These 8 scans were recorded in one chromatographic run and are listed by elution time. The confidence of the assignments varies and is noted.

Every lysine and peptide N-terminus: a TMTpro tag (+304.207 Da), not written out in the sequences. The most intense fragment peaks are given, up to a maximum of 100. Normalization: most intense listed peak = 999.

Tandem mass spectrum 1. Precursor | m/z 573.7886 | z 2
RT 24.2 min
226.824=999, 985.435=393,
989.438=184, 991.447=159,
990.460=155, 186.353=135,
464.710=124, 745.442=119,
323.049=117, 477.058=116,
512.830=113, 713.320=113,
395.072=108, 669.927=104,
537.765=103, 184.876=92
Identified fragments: -
Putative peptide: unassigned

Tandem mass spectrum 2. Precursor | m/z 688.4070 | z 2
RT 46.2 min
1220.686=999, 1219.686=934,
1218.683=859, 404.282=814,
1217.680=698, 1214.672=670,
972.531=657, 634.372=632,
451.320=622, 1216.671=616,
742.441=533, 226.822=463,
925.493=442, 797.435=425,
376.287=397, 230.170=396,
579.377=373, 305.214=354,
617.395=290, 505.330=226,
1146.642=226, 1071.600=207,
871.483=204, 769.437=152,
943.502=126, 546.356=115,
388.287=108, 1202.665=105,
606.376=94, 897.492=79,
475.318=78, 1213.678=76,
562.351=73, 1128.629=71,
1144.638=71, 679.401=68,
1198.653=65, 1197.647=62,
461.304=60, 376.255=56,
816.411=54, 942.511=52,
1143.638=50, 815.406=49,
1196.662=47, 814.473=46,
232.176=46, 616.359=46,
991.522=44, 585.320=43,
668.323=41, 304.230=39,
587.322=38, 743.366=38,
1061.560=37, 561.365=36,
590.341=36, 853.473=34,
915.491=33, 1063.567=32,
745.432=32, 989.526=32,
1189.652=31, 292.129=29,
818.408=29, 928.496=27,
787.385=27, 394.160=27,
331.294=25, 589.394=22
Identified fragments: -
Putative peptide: no reliable match

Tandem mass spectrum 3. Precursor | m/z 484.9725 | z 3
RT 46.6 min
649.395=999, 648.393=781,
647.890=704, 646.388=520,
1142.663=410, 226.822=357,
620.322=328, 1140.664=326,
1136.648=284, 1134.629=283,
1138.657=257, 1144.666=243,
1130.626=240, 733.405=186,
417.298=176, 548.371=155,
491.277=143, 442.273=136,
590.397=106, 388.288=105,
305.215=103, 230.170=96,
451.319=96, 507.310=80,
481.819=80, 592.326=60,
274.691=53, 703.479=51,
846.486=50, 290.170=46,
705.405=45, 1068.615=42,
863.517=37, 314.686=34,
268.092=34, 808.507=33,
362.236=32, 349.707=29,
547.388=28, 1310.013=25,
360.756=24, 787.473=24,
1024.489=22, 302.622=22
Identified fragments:
| m/z | ion |
|---|---|
| 360.756 | y3++ +LKR |
| 417.298 | y4++ +I |
| 481.819 | y5++ +E |
| 362.236 | b1+ +G |
| 491.277 | b2+ +E |
| 620.322 | b3+ +E |
| 733.405 | b4+ +I |
| 846.486 | b5+ +L |
| 590.397 | y2-NH3+ |
| 703.479 | y3-NH3+ |
| 592.326 | a3+ |
| 705.405 | a4+ |
| 305.215 | whole tag |
Putative peptide: GEEILKR
Certainty: probable

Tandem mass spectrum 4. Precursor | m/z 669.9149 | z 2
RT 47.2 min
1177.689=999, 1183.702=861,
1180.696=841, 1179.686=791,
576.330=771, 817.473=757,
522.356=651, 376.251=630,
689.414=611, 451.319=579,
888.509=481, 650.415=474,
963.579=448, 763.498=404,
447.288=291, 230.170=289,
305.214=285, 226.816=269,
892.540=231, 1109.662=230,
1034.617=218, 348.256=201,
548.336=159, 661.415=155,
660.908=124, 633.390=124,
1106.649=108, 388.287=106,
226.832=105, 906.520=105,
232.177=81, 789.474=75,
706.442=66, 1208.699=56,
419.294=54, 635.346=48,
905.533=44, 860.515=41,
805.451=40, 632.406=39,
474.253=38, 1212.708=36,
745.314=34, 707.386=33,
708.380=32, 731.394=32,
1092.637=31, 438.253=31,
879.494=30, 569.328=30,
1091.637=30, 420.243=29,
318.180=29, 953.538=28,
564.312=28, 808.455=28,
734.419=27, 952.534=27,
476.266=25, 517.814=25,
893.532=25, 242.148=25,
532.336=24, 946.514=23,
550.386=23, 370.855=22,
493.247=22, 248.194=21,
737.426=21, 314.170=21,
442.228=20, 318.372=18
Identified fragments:
| m/z | ion |
|---|---|
| 451.319 | y1+ +K |
| 522.356 | y2+ +A |
| 650.415 | y3+ +Q |
| 763.498 | y4+ +L |
| 892.540 | y5+ +E |
| 963.579 | y6+ +A |
| 376.251 | b1+ +A |
| 447.288 | b2+ +A |
| 576.330 | b3+ +E |
| 689.414 | b4+ +L |
| 817.473 | b5+ +Q |
| 888.509 | b6+ +A |
| 632.406 | y3-H2O+ |
| 633.390 | y3-NH3+ |
| 348.256 | a1+ |
| 419.294 | a2+ |
| 548.336 | a3+ |
| 661.415 | a4+ |
| 789.474 | a5+ |
| 860.515 | a6+ |
| 660.908 | prec-H2O++ |
| 242.148 | LQ internal |
| 314.170 | AEL internal |
| 442.228 | AELQ internal |
| 305.214 | whole tag |
Putative peptide: AAELQAK
Certainty: probable

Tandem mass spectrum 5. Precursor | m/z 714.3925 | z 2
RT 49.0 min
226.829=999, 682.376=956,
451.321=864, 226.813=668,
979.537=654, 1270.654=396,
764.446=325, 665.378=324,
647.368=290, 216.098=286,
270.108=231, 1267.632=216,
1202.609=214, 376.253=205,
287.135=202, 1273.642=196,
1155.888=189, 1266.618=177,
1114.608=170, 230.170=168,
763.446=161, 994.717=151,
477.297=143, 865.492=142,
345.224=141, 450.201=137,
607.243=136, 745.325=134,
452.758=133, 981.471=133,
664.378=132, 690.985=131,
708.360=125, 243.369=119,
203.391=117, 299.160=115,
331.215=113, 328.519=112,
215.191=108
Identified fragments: -
Putative peptide: unidentified

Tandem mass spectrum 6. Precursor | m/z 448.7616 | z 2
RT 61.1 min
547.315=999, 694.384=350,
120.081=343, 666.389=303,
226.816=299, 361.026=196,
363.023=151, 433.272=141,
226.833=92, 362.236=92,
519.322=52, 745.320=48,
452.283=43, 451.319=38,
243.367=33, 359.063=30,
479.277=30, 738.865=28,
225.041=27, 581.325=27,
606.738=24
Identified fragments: -
Putative peptide: not identified

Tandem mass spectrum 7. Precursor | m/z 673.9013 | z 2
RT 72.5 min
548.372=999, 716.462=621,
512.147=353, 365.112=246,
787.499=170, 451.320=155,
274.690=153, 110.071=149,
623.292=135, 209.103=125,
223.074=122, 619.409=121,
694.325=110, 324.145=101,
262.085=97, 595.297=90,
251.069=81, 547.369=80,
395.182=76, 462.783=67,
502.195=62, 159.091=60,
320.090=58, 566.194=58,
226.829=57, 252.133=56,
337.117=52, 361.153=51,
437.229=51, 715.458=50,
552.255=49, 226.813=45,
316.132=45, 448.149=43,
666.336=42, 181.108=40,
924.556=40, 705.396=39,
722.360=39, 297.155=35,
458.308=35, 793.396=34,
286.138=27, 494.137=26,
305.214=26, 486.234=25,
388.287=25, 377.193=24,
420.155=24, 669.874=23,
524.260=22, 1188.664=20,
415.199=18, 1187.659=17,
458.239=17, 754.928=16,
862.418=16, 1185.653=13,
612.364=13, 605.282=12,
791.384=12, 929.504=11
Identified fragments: -
Putative peptide: unassigned

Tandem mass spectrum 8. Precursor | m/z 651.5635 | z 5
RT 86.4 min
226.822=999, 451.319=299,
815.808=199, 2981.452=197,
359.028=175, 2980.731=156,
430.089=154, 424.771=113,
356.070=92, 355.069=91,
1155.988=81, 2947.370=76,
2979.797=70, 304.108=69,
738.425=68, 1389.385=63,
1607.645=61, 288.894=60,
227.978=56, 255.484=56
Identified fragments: -
Putative peptide: no peptide assigned

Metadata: The specimen is from Bdellovibrio bacteriovorus HD100. Digestion protease: trypsin. The data come from Orbitrap Fusion Lumos.